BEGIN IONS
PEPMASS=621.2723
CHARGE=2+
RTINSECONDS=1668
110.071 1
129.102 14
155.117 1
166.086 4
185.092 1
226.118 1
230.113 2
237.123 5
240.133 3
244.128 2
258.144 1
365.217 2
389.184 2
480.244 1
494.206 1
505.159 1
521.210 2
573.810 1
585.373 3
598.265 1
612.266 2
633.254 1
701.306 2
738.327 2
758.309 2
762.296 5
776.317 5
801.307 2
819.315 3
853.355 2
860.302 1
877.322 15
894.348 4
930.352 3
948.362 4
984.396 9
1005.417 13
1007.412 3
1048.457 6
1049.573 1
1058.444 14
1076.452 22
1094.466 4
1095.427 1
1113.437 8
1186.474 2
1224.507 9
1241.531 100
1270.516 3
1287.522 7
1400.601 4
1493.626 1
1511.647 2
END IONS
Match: KEMDEEDKAF
Confidence: almost certain
Chemical formula: C52H80N12O21S
Monoisotopic mass: 1240.5282 Da
Explained intensity: 71%
Backbone bonds with an ion: 9 of 9
Source protein: Translation machinery-associated protein 7 (TMA7, Q9Y2S6)
Residues: 20-29
Organism: Homo sapiens
What each peak is: [(166.086, "y(1)"), (237.123, "y(2)"), (365.217, "y(3)"), (480.244, "y(4)"), (738.327, "y(6)"), (853.355, "y(7)"), (984.396, "y(8)"), (1113.437, "y(9)"), (258.144, "b(2)"), (389.184, "b(3)"), (633.254, "b(5)"), (762.296, "b(6)"), (877.322, "b(7)"), (1005.417, "b(8)"), (1076.452, "b(9)"), (1095.427, "y(9)-18"), (240.133, "b(2)-18"), (860.302, "b(7)-17"), (494.206, "b(8)-18(2+)"), (1058.444, "b(9)-18"), (1048.457, "a(9)"), (612.266, "prec-18(2+)"), (1241.531, "prec"), (505.159, "internal-EMDE")]

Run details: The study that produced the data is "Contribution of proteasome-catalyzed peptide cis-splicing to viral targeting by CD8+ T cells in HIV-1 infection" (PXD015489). Sample source (organism): Homo sapiens. Protease treatment was omitted before the peptides were measured. Measured on Orbitrap Fusion Lumos.